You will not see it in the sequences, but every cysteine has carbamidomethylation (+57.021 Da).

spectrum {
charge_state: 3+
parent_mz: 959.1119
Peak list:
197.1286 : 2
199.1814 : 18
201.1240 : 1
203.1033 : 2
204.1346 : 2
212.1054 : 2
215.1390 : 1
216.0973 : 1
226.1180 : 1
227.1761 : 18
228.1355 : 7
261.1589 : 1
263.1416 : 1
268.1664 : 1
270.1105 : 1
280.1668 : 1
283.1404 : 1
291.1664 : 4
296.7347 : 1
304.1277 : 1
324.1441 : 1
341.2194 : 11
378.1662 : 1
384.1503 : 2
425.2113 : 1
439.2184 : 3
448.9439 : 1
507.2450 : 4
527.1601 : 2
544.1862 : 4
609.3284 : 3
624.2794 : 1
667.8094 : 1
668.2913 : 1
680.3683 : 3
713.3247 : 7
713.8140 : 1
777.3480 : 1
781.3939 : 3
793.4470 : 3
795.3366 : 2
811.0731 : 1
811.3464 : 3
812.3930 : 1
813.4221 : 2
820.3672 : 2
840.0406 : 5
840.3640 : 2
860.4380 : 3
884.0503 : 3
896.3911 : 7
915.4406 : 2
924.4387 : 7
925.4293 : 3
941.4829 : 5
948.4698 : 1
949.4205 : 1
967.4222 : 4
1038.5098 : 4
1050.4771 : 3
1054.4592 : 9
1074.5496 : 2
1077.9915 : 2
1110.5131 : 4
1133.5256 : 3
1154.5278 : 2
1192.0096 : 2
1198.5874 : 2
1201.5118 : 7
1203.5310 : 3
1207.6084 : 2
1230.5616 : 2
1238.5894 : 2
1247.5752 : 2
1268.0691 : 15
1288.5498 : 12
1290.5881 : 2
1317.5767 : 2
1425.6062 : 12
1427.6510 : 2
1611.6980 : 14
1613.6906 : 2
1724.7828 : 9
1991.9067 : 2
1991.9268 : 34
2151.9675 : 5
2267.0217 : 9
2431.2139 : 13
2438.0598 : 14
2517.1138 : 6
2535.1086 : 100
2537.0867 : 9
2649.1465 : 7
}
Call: ILNPGDNCPGIIWHSFSATCQSESGK
Estimated probability: 99%
Calculated monoisotopic mass: 2874.3065 Da | Bonds covered: 18 of 25 | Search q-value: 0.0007 | Source protein: Receptor-type tyrosine-protein phosphatase C isoform X1 (ptprc, A0AC58II58) | Organism: Danio rerio | Precursor neutral mass: 2874.314 Da | Order taken from the database: G5-D6, P9-I11, C20-Q21, S22-E23, G25-K26
Ions assigned:
mz,ion
204.1346,y2+
291.1664,y3+
507.2450,y5+
795.3366,y7+
896.3911,y8+
967.4222,y9+
1054.4592,y10+
1201.5118,y11+
1288.5498,y12+
1425.6062,y13+
1611.6980,y14+
1724.7828,y15+
1991.9268,y18+
2151.9675,y19+
1133.5256,y20++
2438.0598,y22+
2535.1086,y23+
1268.0691,y23++
2649.1465,y24+
227.1761,b2+
341.2194,b3+
949.4205,y9-H2O+
2517.1138,y23-H2O+
199.1814,a2+
212.1054,internal-NP
216.0973,internal-QS
228.1355,internal-LN
268.1664,internal-PGI
270.1105,internal-PGD
324.1441,internal-WH
384.1503,internal-NPGD
544.1862,internal-PGDNC

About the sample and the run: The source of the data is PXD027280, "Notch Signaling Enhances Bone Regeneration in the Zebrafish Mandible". Sample source (organism): Danio rerio. The study asks how Notch signaling affects bone regeneration after mandibular injury in zebrafish, using pharmacological Notch inhibition and conditional transgenic Notch stimulation. Proteomics of the regenerating mandible tissue was used to examine how Notch shapes the metabolic landscape of the callus. Sample details: material: regenerating mandible tissue. The proteins had been digested by trypsin. Instrument: Q Exactive HF. Processing: isotope clusters collapsed and converted to charge 1; other peaks left as measured.